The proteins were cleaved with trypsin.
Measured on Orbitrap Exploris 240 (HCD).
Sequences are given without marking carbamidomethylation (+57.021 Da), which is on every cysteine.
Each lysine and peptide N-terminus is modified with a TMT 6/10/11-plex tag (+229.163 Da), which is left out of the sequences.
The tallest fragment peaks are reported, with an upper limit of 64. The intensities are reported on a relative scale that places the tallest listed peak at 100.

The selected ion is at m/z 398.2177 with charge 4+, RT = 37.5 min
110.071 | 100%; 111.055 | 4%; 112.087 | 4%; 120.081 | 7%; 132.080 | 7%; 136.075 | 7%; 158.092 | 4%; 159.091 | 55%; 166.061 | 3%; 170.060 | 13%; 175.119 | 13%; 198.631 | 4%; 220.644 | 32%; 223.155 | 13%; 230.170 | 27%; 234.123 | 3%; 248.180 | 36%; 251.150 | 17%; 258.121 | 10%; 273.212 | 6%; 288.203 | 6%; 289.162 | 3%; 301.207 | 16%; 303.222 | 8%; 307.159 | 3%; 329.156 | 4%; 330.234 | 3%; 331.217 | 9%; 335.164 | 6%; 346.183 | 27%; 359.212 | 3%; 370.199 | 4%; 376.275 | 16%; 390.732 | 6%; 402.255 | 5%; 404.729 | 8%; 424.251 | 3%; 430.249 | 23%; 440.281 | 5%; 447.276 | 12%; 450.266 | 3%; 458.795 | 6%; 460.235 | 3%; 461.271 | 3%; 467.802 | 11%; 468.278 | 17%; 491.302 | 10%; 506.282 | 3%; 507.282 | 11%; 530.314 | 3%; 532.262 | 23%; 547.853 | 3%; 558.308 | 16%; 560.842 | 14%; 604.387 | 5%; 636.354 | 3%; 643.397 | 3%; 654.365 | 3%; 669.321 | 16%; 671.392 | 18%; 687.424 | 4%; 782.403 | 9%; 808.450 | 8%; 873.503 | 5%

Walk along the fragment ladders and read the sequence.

In neutral form, the 4+ precursor at m/z 398.2177 has a mass of 1588.842 Da.

y ladder from the C-terminus, baseline water + proton = 19.018:
y1 175.119: +156.101 = R
y2 289.162: +114.043 = N
y3 346.183: +57.021 = G
y4 532.262: +186.079 = W
y5 669.321: +137.059 = H
y6 782.403: +113.082 = L/I
What remains between the final y ion and the whole peptide (MH+)? 807.45 = a gap, not read here

The b ladder begins at 1.007 (a proton) and is read from the N-terminus:
b1 301.207: +300.200 = A with the terminal +229.16
b2 430.249: +129.042 = E
b3 558.308: +128.059 = Q
b4 671.392: +113.084 = L/I
b5 808.450: +137.058 = H

The matched peptide reads AEQLHLHWGNR and has a calculated mass of 1588.843 Da. Caveat: nothing in these steps tells L from I.

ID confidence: very strong
Matched peaks: imm. H (110.071), imm. R-NH3 (112.087), y1-NH3 (158.092), imm. W (159.091), y1 (175.119), LH-CO internal (223.155), cleaved tag (230.170), LH internal (251.150), y4-NH3++ (258.121), a1 (273.212), y2 (289.162), b1 (301.207), y7+++ (307.159), y3-NH3 (329.156), y5++ (335.164), y3 (346.183), a2 (402.255), b5++ (404.729), b2 (430.249), y7++ (460.235), b6++ (461.271), a3 (530.314), y4 (532.262), b3 (558.308), a4 (643.397), b4-NH3 (654.365), y5 (669.321), b4 (671.392), y6 (782.403), b5 (808.450)